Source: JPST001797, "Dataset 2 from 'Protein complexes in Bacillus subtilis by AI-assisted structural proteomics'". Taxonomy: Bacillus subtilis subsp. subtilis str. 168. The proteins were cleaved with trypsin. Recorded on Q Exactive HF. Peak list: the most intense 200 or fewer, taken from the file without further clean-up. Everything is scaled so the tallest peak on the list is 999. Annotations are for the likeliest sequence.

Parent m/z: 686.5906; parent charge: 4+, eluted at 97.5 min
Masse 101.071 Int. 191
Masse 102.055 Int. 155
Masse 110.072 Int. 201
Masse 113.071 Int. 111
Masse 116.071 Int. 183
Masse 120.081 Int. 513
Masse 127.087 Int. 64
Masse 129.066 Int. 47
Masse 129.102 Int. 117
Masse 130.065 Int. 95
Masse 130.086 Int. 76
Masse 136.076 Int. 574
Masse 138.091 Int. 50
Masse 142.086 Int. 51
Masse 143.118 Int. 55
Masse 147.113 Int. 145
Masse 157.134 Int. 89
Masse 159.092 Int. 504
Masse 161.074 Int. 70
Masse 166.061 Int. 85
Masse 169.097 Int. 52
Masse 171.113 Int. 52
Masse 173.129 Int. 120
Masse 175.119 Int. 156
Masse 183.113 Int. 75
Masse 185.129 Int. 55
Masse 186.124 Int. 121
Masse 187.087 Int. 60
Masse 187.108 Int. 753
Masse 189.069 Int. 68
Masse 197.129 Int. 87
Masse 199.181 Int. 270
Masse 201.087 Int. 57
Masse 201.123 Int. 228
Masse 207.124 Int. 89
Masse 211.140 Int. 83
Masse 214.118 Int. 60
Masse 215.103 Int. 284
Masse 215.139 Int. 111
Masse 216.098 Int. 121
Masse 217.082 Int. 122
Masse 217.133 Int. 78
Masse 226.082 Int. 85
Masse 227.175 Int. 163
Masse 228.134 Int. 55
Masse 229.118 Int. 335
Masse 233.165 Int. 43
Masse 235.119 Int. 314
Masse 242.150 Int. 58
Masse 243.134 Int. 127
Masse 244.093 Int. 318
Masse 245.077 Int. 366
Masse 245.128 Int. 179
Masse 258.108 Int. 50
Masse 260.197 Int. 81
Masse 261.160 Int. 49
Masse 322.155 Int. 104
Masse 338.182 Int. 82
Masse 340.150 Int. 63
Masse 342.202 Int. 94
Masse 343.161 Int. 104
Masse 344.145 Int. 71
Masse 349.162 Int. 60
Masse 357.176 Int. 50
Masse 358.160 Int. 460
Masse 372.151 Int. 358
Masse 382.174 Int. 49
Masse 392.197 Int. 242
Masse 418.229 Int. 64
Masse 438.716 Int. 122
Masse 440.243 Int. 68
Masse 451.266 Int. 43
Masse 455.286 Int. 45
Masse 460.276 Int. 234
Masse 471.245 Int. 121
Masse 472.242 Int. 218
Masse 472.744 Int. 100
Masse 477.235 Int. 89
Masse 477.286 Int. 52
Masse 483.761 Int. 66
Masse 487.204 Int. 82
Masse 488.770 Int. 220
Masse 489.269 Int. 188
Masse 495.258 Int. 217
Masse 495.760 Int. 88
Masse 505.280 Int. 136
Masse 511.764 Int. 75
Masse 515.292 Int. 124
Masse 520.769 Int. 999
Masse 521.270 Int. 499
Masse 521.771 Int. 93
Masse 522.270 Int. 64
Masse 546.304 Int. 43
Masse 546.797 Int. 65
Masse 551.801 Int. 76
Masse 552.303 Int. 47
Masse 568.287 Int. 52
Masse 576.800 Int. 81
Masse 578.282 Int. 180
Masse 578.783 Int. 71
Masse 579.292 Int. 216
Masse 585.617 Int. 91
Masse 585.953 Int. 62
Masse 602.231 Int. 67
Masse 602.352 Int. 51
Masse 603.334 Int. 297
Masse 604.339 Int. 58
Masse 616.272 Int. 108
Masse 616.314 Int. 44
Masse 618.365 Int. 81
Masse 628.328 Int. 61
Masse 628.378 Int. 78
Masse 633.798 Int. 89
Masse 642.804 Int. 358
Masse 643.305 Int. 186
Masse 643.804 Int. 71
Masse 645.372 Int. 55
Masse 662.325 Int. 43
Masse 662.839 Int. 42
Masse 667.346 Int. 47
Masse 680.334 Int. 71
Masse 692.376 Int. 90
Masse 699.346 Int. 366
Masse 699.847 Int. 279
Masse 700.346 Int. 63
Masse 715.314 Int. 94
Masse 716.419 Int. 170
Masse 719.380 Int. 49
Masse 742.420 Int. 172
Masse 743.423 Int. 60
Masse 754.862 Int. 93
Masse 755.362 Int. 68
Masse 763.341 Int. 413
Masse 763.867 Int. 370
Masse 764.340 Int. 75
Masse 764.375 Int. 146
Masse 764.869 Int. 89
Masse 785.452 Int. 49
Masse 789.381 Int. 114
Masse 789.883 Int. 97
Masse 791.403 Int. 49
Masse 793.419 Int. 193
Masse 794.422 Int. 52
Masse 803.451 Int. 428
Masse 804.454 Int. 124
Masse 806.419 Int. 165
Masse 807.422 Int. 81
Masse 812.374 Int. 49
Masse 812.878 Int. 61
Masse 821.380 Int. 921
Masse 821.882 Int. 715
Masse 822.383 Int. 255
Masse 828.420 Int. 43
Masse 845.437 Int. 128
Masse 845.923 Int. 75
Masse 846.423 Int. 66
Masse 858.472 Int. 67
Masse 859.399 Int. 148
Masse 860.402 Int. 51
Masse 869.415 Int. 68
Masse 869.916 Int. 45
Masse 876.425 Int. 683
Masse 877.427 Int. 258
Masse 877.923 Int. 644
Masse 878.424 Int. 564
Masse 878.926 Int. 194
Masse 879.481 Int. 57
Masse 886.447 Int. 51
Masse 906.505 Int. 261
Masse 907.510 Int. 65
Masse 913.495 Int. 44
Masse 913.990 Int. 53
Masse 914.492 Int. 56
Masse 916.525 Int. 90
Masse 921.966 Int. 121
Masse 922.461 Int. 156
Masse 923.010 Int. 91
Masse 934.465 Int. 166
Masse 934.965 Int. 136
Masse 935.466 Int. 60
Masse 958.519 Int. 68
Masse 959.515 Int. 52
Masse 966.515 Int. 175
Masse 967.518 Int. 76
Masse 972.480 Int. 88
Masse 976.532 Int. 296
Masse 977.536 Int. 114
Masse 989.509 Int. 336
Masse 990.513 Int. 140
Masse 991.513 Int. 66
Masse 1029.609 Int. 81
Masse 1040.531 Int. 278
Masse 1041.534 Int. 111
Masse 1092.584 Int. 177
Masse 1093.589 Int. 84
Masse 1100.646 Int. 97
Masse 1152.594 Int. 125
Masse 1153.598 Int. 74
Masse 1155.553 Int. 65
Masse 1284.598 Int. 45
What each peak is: 175.119 (y1 +R) | 322.155 (y2 +M[+15.9949]) | 579.292 (y5 +GSI) | 692.376 (y6 +L) | 806.419 (y7 +N) | 472.242 (y8^2 +H) | 1040.531 (y9 +P) | 520.769 (y9^2) | 1155.553 (y10 +D) | 578.282 (y10^2) | 1284.598 (y11 +E) | 642.804 (y11^2) | 699.346 (y12^2 +L) | 763.867 (y13^2 +E) | 821.380 (y14^2 +D) | 877.923 (y15^2 +L) | 585.617 (y15^3) | 934.465 (y16^2 +I) | 791.403 (y20^3) | 244.093 (b2 +NE) | 372.151 (b3 +Q) | 616.272 (b5 +PF) | 763.341 (b6 +F) | 876.425 (b7 +L) | 989.509 (b8 +I) | 515.292 (y5-CH4SO) | 628.378 (y6-CH4SO) | 338.182 (y6-NH3^2) | 742.420 (y7-CH4SO) | 879.481 (y8-CH4SO) | 440.243 (y8-CH4SO^2) | 976.532 (y9-CH4SO) | 488.770 (y9-CH4SO^2) | 511.764 (y9-H2O^2) | 633.798 (y11-H2O^2) | 667.346 (y12-CH4SO^2) | 754.862 (y13-H2O^2) | 789.381 (y14-CH4SO^2) | 812.374 (y14-H2O^2) | 845.923 (y15-CH4SO^2) | 869.415 (y15-NH3^2) | 226.082 (b2-H2O) | 859.399 (b7-NH3) | 972.480 (b8-NH3) | 216.098 (a2) | 143.118 (internal LG-CO) | 171.113 (internal LG) | 173.129 (internal SI-CO) | 183.113 (internal SI-H2O) | 199.181 (internal LI-CO) | 201.123 (internal SI) | 207.124 (internal PH-CO) | 215.139 (internal EL-CO) | 217.082 (internal DE-CO) | 217.133 (internal PF-CO) | 227.175 (internal LI) | 228.134 (internal NL) | 229.118 (internal LD) | 233.165 (internal FL-CO) | 235.119 (internal PH) | 243.134 (internal EL) | 245.077 (internal DE) | 245.128 (internal PF) | 258.108 (internal EQ) | 261.160 (internal FL) | 340.150 (internal LDE-H2O) | 342.202 (internal ILD) | 349.162 (internal PHN) | 358.160 (internal LDE) | 392.197 (internal PFF) | 455.286 (internal LILD) | 471.245 (internal ILDE) | 487.204 (internal DELE) | 505.280 (internal PFFL) | 618.365 (internal PFFLI) | 101.071 (imm Q) | 102.055 (imm E) | 110.072 (imm H) | 120.081 (imm F) | 472.744 (y8^2 M+1) | 489.269 (y9-CH4SO^2 M+1) | 521.270 (y9^2 M+1) | 521.771 (y9^2 M+2) | 522.270 (y9^2 M+3) | 578.783 (y10^2 M+1) | 585.953 (y15^3 M+1) | 643.305 (y11^2 M+1) | 643.804 (y11^2 M+2) | 699.847 (y12^2 M+1) | 700.346 (y12^2 M+2) | 743.423 (y7-CH4SO M+1) | 755.362 (y13-H2O^2 M+1) | 764.340 (b6 M+1) | 764.375 (y13^2 M+1) | 789.883 (y14-CH4SO^2 M+1) | 807.422 (y7 M+1) | 812.878 (y14-H2O^2 M+1) | 821.882 (y14^2 M+1) | 822.383 (y14^2 M+2) | 846.423 (y15-CH4SO^2 M+1) | 860.402 (b7-NH3 M+1) | 869.916 (y15-NH3^2 M+1) | 877.427 (b7 M+1) | 878.424 (y15^2 M+1) | 878.926 (y15^2 M+2) | 934.965 (y16^2 M+1) | 935.466 (y16^2 M+2) | 977.536 (y9-CH4SO M+1) | 990.513 (b8 M+1) | 991.513 (b8 M+2) | 1041.534 (y9 M+1)
ID: NEQPFFLILDELEDPHNLGSIM[+15.9949]R - 99%
Modified residues: oxidation on M22; Cleavages seen: 18 of 22; Protein match: Putative TrmH family tRNA/rRNA methyltransferase YacO (yacO, Q06753); Location: 94-116; Residues the ladder does not order: N1-E2, P4-F5, G19-I21